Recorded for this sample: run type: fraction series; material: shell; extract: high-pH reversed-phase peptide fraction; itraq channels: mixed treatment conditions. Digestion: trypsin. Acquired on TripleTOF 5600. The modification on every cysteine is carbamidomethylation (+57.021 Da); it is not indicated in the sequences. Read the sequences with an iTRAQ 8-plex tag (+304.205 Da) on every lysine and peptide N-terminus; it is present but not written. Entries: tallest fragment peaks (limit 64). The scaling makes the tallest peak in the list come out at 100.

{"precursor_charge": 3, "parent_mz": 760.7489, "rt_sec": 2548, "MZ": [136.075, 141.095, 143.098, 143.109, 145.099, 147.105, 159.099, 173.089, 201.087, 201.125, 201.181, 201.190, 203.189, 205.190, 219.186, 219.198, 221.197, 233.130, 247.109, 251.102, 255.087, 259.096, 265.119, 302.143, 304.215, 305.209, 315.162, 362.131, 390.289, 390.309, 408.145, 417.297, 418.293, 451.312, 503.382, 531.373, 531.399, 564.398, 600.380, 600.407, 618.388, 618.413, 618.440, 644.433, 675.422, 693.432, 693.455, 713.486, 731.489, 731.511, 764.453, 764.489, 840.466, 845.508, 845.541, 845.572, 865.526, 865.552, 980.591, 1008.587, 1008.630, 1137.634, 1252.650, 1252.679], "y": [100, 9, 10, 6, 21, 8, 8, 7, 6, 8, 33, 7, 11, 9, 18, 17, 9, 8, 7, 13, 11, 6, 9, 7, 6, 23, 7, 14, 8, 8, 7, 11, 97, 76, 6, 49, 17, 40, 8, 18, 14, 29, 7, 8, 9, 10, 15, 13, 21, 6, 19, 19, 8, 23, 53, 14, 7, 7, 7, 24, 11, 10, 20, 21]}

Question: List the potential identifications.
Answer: ILSLNYEDYTAEIK
Assignment confidence: 0.99

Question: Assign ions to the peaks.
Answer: imm(Y) = 136.075; b1 = 418.293; y1 = 451.312; b5 = 845.541; b2 = 531.373; y2 = 564.398; b3 = 618.413; b6 = 1008.587; tag ion = 305.209; b8 = 1252.679; b4 = 731.489; y4 = 764.489; b3-H2O = 600.407; y3 = 693.455; b4-H2O = 713.486; b7 = 1137.634; y3-H2O = 675.422; a1 = 390.309; internal-SLN = 315.162; y5 = 865.526; internal-TA = 173.089; a2 = 503.382; internal-AE = 201.087

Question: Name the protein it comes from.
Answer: Ras GTPase-activating protein-binding protein (Ahy_B01g056636, A0A445AZ83), residues 68 to 81.